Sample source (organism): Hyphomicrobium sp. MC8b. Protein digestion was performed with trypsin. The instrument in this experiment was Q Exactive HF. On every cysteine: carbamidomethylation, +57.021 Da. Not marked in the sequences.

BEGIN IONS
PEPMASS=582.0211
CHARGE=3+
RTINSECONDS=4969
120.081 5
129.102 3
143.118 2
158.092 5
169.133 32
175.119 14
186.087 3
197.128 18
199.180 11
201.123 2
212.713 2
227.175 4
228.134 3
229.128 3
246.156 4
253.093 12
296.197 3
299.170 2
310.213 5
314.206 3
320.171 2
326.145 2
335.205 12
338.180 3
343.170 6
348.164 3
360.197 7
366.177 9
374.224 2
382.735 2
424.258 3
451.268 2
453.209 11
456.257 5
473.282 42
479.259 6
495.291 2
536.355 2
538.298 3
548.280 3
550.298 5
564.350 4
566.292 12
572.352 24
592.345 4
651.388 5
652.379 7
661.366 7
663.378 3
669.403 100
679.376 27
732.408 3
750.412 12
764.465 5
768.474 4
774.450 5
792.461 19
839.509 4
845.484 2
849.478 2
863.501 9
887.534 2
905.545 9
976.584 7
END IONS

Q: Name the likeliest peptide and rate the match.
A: LISIHDLLAVPVLNAR
How sure: secure, 99%
Other contenders: none

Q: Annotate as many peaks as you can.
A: y1-NH3 158.092, int(VP-CO) 169.133, y1 175.119, int(NA) 186.087, int(VP) 197.128, a2 199.180, int(IS) 201.123, b2 227.175, int(LN) 228.134, y2-NH3 229.128, y2 246.156, int(HD) 253.093, b3-H2O 296.197, int(LNA) 299.170, int(PVL) 310.213, b3 314.206, int(SIH-H2O) 320.171, y6 2+ 335.205, int(SIH) 338.180, y3-NH3 343.170, y3 360.197, int(IHD) 366.177, int(PVLN) 424.258, int(ISIH) 451.268, int(SIHD) 453.209, y4-NH3 456.257, y4 473.282, int(IHDL) 479.259, int(PVLNA) 495.291, a5 536.355, b5 564.350, y5 572.352, y6-NH3 652.379, b6-H2O 661.366, y6 669.403, b6 679.376, a7 764.465, y7 768.474, b7-H2O 774.450, b7 792.461, y8 839.509, b8-H2O 887.534, b8 905.545, b9 976.584

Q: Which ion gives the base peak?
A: The ion y6 accounts for m/z 669.403: the last 6 residues (PVLNAR), charge 1+.